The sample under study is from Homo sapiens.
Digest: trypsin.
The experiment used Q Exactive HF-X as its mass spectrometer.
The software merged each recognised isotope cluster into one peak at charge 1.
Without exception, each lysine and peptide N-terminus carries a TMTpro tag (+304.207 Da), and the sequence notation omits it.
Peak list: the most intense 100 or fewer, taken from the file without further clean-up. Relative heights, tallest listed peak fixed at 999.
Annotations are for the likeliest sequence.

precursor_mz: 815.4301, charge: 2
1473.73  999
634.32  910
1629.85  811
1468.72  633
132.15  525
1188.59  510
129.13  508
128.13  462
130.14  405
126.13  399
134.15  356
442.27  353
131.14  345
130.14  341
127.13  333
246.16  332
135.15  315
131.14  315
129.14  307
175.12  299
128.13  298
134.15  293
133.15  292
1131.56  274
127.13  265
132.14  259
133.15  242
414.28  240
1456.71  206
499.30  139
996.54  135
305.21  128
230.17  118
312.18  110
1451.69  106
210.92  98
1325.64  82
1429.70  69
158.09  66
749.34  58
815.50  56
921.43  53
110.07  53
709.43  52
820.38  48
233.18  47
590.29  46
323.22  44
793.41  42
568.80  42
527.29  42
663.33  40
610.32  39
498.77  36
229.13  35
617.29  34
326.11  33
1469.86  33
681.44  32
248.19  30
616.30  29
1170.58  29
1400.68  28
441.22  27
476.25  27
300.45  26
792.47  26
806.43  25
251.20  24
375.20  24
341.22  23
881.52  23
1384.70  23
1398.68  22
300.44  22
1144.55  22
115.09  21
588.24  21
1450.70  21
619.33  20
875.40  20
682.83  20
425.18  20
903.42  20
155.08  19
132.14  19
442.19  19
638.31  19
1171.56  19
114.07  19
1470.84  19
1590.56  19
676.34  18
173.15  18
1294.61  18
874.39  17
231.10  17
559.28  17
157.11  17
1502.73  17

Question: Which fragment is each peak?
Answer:
  175.12 y1 +R
  246.16 y2 +A
  375.20 y3 +E
  476.25 y4 +T
  634.32 y6 +GT
  749.34 y7 +D
  820.38 y8 +A
  921.43 y9 +T
  1131.56 y11 +PL
  1188.59 y12 +G
  442.27 b1 +H
  499.30 b2 +G
  709.43 b4 +PL
  881.52 b6 +TA
  996.54 b7 +D
  498.77 b7(2+)
  527.29 b8(2+) +G
  1384.70 b11 +TTE
  157.11 y1-18
  158.09 y1-17
  229.13 y2-17
  559.28 y5-18
  616.30 y6-18
  617.29 y6-17
  903.42 y9-18
  1170.58 y12-18
  1171.56 y12-17
  792.47 b5-18
  568.80 b9-18(2+)
  619.33 b10-18(2+)
  414.28 a1
  681.44 a4
  806.43 precursor-18(2+)
  1629.85 precursor
  155.08 int. GP
  231.10 int. TE
  110.07 imm(H)
  305.21 tag ion
  126.13 tag reporter
  127.13 tag reporter
  127.13 tag reporter
  128.13 tag reporter
  128.13 tag reporter
  129.13 tag reporter
  129.14 tag reporter
  130.14 tag reporter
  130.14 tag reporter
  131.14 tag reporter
  131.14 tag reporter
  132.14 tag reporter
  132.14 tag reporter
  132.15 tag reporter
  133.15 tag reporter
  133.15 tag reporter
  134.15 tag reporter
  134.15 tag reporter
  135.15 tag reporter

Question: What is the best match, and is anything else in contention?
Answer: HGPLTADGTTEAR
Est. probability: 99%

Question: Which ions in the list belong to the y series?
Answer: y1, y2, y3, y4, y6, y7, y8, y9, y11 and y12.

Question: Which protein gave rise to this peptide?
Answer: Tenascin-X (TNXB, P22105), residues 1750 to 1762.